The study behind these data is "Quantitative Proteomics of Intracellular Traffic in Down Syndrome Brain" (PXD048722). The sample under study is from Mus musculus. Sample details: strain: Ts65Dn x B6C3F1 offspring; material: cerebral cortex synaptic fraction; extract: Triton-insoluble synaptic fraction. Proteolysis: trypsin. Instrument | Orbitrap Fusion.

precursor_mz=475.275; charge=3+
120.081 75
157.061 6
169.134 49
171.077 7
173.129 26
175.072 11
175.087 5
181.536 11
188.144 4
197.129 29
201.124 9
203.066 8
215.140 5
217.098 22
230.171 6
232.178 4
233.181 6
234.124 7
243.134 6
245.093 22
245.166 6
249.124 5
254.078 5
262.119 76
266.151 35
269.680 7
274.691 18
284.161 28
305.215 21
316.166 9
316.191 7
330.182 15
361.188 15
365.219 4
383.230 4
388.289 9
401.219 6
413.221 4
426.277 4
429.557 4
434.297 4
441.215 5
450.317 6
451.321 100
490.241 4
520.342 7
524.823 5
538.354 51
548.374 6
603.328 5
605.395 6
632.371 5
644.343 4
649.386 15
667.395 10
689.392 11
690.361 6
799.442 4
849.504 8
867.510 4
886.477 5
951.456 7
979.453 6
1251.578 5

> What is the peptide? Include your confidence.
FNVPVSLESK[TMTpro]
Conf.: confident
Next best: none close

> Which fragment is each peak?
y1 451.321
b2 262.119
immonium F 120.081
y2 538.354
VP-CO internal 169.134
PVS-H2O internal 266.151
VP internal 197.129
PVS internal 284.161
SL-CO internal 173.129
b2-NH3 245.093
whole tag 305.215
y3-H2O 649.386
b3 361.188
y3 667.395
SL internal 201.124
y5-H2O 849.504
y2++ 269.680
a2 234.124
y2-H2O 520.342
LE internal 243.134
LE-CO internal 215.140
b8 886.477
b4-NH3 441.215
b6 644.343
y5 867.510
VPVS internal 383.230
y1-NH3 434.297

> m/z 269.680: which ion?
m/z 269.680 corresponds to y2++, i.e. the last 2 residues (SK), charge 2+.

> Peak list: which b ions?
b2, b3, b6 and b8.

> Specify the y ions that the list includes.
y1, y2, y3 and y5.